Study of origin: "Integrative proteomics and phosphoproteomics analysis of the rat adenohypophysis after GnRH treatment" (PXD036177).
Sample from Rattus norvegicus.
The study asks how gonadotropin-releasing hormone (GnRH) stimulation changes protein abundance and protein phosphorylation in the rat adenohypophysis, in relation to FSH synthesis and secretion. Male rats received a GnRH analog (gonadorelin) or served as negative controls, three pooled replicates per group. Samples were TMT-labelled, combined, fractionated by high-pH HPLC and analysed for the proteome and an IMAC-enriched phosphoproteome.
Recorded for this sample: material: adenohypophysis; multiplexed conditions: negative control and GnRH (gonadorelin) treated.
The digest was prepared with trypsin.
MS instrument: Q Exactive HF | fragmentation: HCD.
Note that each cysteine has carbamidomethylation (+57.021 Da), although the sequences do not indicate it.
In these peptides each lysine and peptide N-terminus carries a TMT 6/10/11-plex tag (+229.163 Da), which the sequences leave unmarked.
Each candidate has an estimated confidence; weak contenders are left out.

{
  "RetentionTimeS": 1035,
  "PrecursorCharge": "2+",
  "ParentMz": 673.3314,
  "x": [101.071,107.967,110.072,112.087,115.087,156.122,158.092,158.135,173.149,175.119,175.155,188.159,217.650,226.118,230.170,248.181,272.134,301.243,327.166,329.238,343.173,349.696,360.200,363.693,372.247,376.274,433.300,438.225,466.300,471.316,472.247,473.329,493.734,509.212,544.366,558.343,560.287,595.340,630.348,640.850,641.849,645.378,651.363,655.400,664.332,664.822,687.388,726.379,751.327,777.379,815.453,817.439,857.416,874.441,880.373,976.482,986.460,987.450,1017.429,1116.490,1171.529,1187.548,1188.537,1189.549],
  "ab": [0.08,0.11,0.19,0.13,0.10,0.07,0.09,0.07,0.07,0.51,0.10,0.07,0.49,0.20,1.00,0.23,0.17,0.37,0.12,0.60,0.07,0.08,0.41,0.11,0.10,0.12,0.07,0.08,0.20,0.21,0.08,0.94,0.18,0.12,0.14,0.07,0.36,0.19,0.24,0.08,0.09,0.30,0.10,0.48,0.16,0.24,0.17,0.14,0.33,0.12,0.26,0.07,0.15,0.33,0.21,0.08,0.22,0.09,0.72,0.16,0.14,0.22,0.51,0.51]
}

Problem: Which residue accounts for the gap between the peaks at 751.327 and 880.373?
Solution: Difference 129.046, in line with glutamate (E) (residue mass 129.043).

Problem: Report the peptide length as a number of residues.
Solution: The peptide has 9 residues.

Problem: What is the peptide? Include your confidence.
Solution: VHEMMEANR (confident)

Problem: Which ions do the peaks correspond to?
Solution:
mz,ion
175.119,y1
360.200,y3
751.327,y6
880.373,y7
1017.429,y8
509.212,y8++
329.238,b1
466.300,b2
595.340,b3
726.379,b4
363.693,b4++
857.416,b5
986.460,b6
493.734,b6++
1171.529,b8
158.092,y1-NH3
272.134,y2-NH3
343.173,y3-NH3
301.243,a1
664.332,prec-H2O++
664.822,prec-NH3++
110.072,immonium H
112.087,immonium R-NH3
230.170,cleaved tag
Further peaks fit a co-eluting peptide: AAVSEQPQTPGGSQATTR/3 at m/z 672.35, with b2 372.247, b3 471.316, b4 558.343, b5 687.388, y8 777.379, y9 874.441